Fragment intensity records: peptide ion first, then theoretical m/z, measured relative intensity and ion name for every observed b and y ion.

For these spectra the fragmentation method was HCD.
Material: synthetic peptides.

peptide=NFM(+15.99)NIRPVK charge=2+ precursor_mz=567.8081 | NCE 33
726.462	100 <y6>
873.497	91 <y7>
147.113	69 <y1>
499.335	55 <y4>
262.119	41 <b2>
510.787	39 <y8²⁺>
343.234	33 <y3>
612.419	32 <y5>
437.252	27 <y7²⁺>
409.154	23 <b3>
1020.566	15 <y8>
792.382	14 <b6>
523.197	9 <b4>
636.281	9 <b5>
988.503	5 <b8>

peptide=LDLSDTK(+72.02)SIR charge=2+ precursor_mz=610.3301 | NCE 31
878.458	100 <y7>
229.118	70 <b2>
791.426	58 <y6>
991.542	39 <y8>
1106.569	36 <y9>
676.399	36 <y5>
175.119	29 <y1>
375.235	16 <y3>
575.351	14 <y4>
342.202	7 <b3>
496.275	6 <y8²⁺>
288.203	5 <y2>
429.234	4 <b4>
439.733	3 <y7²⁺>
544.261	3 <b5>
338.703	2 <y5²⁺>
845.425	1 <b7>
932.457	1 <b8>
645.309	1 <b6>

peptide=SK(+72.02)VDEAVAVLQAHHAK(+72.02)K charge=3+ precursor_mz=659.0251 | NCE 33
288.155	100 <b2>
1004.564	56 <y8>
1174.669	52 <y10>
844.460	50 <y15²⁺>
794.926	41 <y14²⁺>
1103.632	35 <y9>
147.113	35 <y1>
891.480	29 <y7>
692.384	26 <y5>
763.421	25 <y6>
555.325	24 <y4>
347.229	18 <y2>
387.224	18 <b3>
587.838	15 <y10²⁺>
418.266	15 <y3>
737.412	14 <y13²⁺>
637.372	12 <y11²⁺>
672.891	11 <y12²⁺>
1273.738	9 <y11>
642.346	9 <b12²⁺>
502.785	9 <y8²⁺>
552.320	8 <y9²⁺>
801.399	6 <b7>
702.330	6 <b6>
872.436	5 <b8>
486.256	4 <b9²⁺>
1344.775	4 <y12>

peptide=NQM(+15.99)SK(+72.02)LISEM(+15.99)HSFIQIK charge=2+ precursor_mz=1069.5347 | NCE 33
243.109	100 <b2>
1235.609	89 <y10>
1348.693	53 <y11>
735.440	47 <y6>
147.113	44 <y1>
390.144	42 <b3>

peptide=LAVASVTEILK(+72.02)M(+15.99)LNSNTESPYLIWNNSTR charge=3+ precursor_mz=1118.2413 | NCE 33
1263.648	100 <y10>
175.119	77 <y1>
541.334	21 <b6>
442.266	17 <b5>
1045.538	17 <b19²⁺>
284.197	16 <b3>
276.167	11 <y2>
355.234	7 <b4>
185.128	6 <b2>

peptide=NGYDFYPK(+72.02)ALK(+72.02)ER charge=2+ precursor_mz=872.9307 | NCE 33
985.568	100 <y7>
1148.631	25 <y8>
175.119	10 <y1>
1295.699	10 <y9>
493.287	10 <y7²⁺>
688.399	8 <y5>
1410.726	8 <y10>
504.278	5 <y3>
888.515	5 <y6>
617.362	4 <y4>
304.162	2 <y2>
172.072	2 <b2>
574.819	2 <y8²⁺>

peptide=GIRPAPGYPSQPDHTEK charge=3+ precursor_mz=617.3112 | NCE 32
812.441	100 <b8>
649.378	64 <b7>
147.113	39 <y1>
726.342	39 <y6>
276.155	30 <y2>
519.746	29 <y9²⁺>
248.156	21 <b5²⁺>
471.220	20 <y8²⁺>
406.724	19 <b8²⁺>
941.432	17 <y8>
601.278	13 <y10²⁺>
495.304	13 <b5>
1038.485	11 <y9>
514.262	10 <y4>
996.526	7 <b10>
363.674	7 <y6²⁺>
327.214	6 <b3>
377.203	5 <y3>
629.289	4 <y5>
611.322	2 <b12²⁺>
854.400	2 <y7>
737.365	1 <b14²⁺>
852.410	1 <b16²⁺>
1201.548	1 <y10>
171.113	1 <b2>

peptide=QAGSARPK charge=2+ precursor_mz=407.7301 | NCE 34
615.357	100 <y6>
147.113	23 <y1>
200.103	20 <b2>
558.336	20 <y5>
257.124	15 <b3>
286.151	4 <b6²⁺>
244.166	4 <y2>
400.267	3 <y3>
344.156	2 <b4>
471.304	2 <y4>

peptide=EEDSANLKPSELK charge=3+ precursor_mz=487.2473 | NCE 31
573.324	100 <y5>
601.325	70 <y11²⁺>
543.811	49 <y10²⁺>
260.197	48 <y2>
147.113	45 <y1>
500.295	41 <y9²⁺>
701.419	27 <y6>
287.166	20 <y5²⁺>
259.092	13 <b2>
464.777	13 <y8²⁺>
814.503	10 <y7>
665.846	8 <y12²⁺>
928.546	8 <y8>
476.271	7 <y4>
407.755	6 <y7²⁺>
351.213	5 <y6²⁺>
536.251	3 <b10²⁺>
389.239	2 <y3>
374.119	1 <b3>
444.209	1 <b8²⁺>
1086.615	1 <y10>
759.316	1 <b7>

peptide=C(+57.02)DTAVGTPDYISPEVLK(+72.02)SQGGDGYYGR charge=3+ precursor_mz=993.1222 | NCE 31
1059.449	100 <y10>
615.289	68 <y5>
844.358	58 <y8>
1259.565	54 <y11>
232.140	51 <y2>
175.119	50 <y1>
787.337	49 <y7>
1372.649	32 <y12>
972.417	26 <y9>
395.204	25 <y3>
849.410	23 <y15²⁺>
604.240	15 <b6>
892.926	12 <y16²⁺>
1784.845	9 <y16>
730.315	9 <y6>
686.828	7 <y12²⁺>
1080.430	3 <b10>
736.362	3 <y13²⁺>
486.712	2 <y9²⁺>
394.172	2 <y7²⁺>
1182.039	2 <b22²⁺>
917.367	1 <b9>